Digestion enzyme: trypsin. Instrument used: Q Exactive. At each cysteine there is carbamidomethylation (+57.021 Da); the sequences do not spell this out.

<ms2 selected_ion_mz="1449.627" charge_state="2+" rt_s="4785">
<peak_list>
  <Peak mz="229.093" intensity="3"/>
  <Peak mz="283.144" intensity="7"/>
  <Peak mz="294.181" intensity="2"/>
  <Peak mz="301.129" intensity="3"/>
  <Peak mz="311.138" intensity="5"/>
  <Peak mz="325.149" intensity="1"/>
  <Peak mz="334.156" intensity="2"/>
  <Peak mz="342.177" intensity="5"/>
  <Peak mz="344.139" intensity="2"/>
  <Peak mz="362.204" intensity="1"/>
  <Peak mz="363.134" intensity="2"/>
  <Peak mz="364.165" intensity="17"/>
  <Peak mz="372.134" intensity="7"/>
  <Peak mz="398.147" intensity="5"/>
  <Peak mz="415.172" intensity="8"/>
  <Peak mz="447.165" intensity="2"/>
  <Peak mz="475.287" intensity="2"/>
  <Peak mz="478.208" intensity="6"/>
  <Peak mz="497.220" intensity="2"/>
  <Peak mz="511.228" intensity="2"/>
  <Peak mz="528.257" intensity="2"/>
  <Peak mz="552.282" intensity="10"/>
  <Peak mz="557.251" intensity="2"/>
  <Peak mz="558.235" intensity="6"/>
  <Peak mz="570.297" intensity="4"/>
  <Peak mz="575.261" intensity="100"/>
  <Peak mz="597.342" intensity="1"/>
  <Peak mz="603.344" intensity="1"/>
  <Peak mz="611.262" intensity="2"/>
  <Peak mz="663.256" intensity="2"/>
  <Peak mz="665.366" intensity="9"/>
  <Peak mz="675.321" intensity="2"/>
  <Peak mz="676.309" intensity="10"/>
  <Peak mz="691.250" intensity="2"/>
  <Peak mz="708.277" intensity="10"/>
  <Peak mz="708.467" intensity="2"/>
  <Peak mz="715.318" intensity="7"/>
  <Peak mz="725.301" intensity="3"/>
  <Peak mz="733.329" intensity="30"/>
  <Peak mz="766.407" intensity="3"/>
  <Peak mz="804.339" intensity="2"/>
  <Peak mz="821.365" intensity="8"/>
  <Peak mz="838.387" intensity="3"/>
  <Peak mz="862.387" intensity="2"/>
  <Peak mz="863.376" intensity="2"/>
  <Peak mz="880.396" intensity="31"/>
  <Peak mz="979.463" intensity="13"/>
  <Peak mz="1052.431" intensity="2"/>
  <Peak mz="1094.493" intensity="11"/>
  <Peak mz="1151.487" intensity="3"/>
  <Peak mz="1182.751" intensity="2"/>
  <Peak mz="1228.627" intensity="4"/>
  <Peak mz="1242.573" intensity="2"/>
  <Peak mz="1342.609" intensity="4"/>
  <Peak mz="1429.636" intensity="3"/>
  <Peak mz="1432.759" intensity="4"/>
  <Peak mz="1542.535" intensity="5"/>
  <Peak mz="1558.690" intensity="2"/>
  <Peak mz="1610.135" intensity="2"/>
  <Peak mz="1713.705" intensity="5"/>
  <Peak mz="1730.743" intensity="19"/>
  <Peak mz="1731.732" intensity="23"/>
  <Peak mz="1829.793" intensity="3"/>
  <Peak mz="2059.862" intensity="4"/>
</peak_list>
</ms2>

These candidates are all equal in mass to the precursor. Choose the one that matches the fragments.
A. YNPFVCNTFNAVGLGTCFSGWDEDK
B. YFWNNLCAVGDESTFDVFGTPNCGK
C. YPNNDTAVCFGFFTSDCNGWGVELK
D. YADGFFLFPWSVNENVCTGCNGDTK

Option B: YFWNNLCAVGDESTFDVFGTPNCGK. The counts of b and y ions that match are 1 for A, 19 for B, 0 for C and 0 for D.

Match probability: 99%
Marked peaks:
m/z 229.093: internal NN
m/z 283.144: a2
m/z 301.129: internal WN
m/z 311.138: b2
m/z 334.156: internal FW
m/z 342.177: internal NNL
m/z 364.165: y3
m/z 372.134: internal PNC
m/z 415.172: internal WNN
m/z 478.208: y4
m/z 497.220: b3
m/z 528.257: internal WNNL
m/z 558.235: y5-NH3
m/z 575.261: y5
m/z 611.262: b4
m/z 676.309: y6
m/z 708.277: b5-NH3
m/z 715.318: y13++
m/z 725.301: b5
m/z 733.329: y7
m/z 821.365: b6-NH3
m/z 838.387: b6
m/z 862.387: y8-H2O
m/z 863.376: y8-NH3
m/z 880.396: y8
m/z 979.463: y9
m/z 1052.431: b8-NH3
m/z 1094.493: y10
m/z 1151.487: b9-NH3
m/z 1342.609: y12
m/z 1429.636: y13
m/z 1558.690: y14
m/z 1713.705: y16-NH3
m/z 1730.743: y16
m/z 1731.732: y16 isotope
m/z 1829.793: y17